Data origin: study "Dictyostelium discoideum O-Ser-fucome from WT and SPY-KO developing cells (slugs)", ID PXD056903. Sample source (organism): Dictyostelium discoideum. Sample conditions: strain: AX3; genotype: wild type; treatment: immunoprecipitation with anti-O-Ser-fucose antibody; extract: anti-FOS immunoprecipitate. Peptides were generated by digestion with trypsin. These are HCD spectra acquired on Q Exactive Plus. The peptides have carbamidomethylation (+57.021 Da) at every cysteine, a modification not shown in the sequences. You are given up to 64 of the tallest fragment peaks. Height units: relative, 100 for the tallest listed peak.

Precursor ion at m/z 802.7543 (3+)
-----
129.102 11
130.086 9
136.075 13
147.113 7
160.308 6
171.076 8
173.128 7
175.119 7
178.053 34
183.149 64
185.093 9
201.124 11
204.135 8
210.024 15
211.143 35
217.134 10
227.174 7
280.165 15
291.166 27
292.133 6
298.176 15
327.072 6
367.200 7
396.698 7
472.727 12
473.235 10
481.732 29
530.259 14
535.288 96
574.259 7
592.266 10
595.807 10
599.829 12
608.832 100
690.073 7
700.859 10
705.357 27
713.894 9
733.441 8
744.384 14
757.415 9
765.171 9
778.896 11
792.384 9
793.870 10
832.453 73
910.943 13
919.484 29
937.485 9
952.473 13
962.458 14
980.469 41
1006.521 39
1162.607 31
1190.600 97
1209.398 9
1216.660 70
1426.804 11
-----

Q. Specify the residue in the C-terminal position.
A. K, that is, lysine.

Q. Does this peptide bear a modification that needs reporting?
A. None to report.

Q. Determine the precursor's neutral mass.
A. It is 2405.241 Da, since (m/z − 1.00728) × 3 gives that value.

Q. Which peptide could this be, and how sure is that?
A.
- RSSSSSLSTSPLPLSSPSLPFSGK - very high, 99%

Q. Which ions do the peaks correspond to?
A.
y12++: 608.83
b12: 1190.60
y5: 535.29
y8: 832.45
y12: 1216.66
internal PL-CO: 183.15
b10: 980.47
y10: 1006.52
internal PL: 211.14
a12: 1162.61
y9: 919.48
b10-H2O++: 481.73
y3: 291.17
b7: 705.36
internal SPL: 298.18
internal SPL-H2O: 280.17
b15++: 744.38
b10-H2O: 962.46
b11-H2O++: 530.26
a10: 952.47
y12-H2O++: 599.83
internal SL: 201.12
y1-H2O: 129.10
b16-H2O++: 778.90
y14: 1426.80
b6: 592.27
b14++: 700.86
b12++: 595.81
internal SP: 185.09
b8: 792.38
y1-NH3: 130.09
y14++: 713.89
y15++: 757.42
y2: 204.14
b8++: 396.70
b6-H2O: 574.26
y1: 147.11
internal SL-CO: 173.13

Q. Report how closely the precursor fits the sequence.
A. The calculated m/z is 802.7552, so the error is -1.1 ppm.

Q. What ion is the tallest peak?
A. mz=608.832; ion=y12++; description=the last 12 residues (PLSSPSLPFSGK), charge 2+